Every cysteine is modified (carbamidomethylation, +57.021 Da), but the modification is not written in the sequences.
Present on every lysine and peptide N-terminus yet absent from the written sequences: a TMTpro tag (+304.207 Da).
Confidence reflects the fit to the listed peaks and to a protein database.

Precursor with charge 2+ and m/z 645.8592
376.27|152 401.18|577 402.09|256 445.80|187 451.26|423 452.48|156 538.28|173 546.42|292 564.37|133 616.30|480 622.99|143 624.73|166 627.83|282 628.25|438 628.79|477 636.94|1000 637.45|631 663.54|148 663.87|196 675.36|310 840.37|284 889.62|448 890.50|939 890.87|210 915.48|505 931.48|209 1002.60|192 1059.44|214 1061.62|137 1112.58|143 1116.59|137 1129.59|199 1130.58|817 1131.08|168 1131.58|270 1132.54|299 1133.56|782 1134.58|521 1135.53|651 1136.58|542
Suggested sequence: AGLEQQAGGR (99%)
Mods: only the fixed ones
Precursor mass error: +2.0 ppm
Bonds covered: 7 of 9
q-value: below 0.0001
Protein match: Putative lipoprotein (KY5_3299c, A0A291Q9Z6)
Protein positions: 113-122
Order not fixed by the main ion series: G2-L3
Fragment matches: precursor-H2O++ at 636.94, y9 at 915.48, y6 at 616.30, b4 at 675.36, b3 at 546.42, y8-H2O at 840.37, b8 at 1059.44, b6 at 931.48, b7 at 1002.60, b1 at 376.27, b9 at 1116.59

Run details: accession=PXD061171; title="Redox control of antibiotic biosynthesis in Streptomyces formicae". The sample material stems from Streptomyces formicae. Conditions of this sample: material: whole-cell biomass; medium: SFM agar; time: 5 days growth. Peptides were produced with trypsin as the protease. The instrument was Orbitrap Eclipse, and the fragmentation method was CID. Fragments were measured at unit resolution, so match them within 0.5 m/z.